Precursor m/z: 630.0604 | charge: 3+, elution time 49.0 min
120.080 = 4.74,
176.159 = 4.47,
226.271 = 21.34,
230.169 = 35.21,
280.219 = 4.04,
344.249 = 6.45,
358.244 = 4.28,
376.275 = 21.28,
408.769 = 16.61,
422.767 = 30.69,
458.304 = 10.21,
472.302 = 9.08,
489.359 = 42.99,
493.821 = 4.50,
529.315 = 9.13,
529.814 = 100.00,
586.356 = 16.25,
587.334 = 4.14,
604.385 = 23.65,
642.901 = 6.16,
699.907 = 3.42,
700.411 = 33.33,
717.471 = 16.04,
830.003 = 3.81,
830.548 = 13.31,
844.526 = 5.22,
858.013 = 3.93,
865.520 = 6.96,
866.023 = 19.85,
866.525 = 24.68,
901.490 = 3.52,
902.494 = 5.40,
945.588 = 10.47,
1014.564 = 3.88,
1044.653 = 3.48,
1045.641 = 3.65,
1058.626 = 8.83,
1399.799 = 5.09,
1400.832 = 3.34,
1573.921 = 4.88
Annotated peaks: y1 +K(tmt) at 376.28, y2 +L at 489.36, y3 +D at 604.39, y4 +L at 717.47, y5 +I at 830.55, y6 +D at 945.59, y7 +V at 1044.65, b2²⁺ +(tmt)-K(tmt)Q at 358.24, b3 +E at 844.53, b3²⁺ at 422.77, b4²⁺ +V at 472.30, b5 +D at 1058.63, b5²⁺ at 529.81, b6²⁺ +I at 586.36, b7²⁺ +L at 642.90, b8 +D at 1399.80, b8²⁺ at 700.41, intact tag at 230.17
Assignment: (tmt)-K(tmt)QEVDILDLK(tmt), probability 99%
Modifications: a TMT 6/10/11-plex tag on the N-terminus, a TMT 6/10/11-plex tag on K1 and a TMT 6/10/11-plex tag on K10
Molecular formula: C77[13C]12H153N16[15N]3O24
Calculated mass: 1887.1649 Da
Bonds covered: 8 of 9
Source protein: Kinesin-like protein KIF15 (KIF15, Q9NS87)
Organism: Homo sapiens
Measured neutral mass: 1887.159 Da
Order not shown by the fragments: K1-Q2

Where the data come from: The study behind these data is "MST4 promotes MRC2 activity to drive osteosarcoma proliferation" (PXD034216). Organism of origin: Homo sapiens. Sample details: strain: SaOS-2; material: osteosarcoma cells; tmt mix: MST4 overexpression and empty vector control, three replicates each. The digest was prepared with trypsin. For these measurements the instrument was Orbitrap Fusion and fragmentation was done by HCD.